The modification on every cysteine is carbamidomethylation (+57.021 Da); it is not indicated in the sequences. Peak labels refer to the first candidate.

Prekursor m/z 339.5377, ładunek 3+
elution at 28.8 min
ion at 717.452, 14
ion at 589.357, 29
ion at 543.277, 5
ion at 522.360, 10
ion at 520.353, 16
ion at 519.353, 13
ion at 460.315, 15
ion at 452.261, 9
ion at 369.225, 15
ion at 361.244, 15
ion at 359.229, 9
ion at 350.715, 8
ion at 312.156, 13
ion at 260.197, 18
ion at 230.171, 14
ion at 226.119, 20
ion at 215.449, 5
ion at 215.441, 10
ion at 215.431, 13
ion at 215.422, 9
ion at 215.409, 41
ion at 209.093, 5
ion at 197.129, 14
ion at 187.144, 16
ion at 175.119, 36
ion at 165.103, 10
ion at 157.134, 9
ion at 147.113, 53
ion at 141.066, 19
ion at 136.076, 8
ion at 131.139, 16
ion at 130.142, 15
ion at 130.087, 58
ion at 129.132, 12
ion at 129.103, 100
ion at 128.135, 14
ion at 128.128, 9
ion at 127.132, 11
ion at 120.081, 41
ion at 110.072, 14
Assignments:
- 129.103: y(1)-18
- 130.087: y(1)-17
- 147.113: y(1)
- 157.134: a(2)
- 260.197: y(2)
- 350.715: y(6)-17^2
- 359.229: y(6)^2
- 361.244: y(3)
- 452.261: y(8)^2
- 460.315: y(4)
- 589.357: y(5)
- 717.452: y(6)
Candidate sequences:
  IADKEVTIK, probability 99%
Modifications: none | Mass error: -0.1 ppm | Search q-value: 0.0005 | Taxon: Homo sapiens | Order taken from the database: A2-D3

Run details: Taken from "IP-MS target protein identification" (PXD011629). The sample: material: SDS-PAGE gel band of immunoprecipitate; treatment: immunoprecipitation with monoclonal antibody; extract: antibody pull-down, in-gel digest. The digest was prepared with trypsin. The fragmentation method was HCD.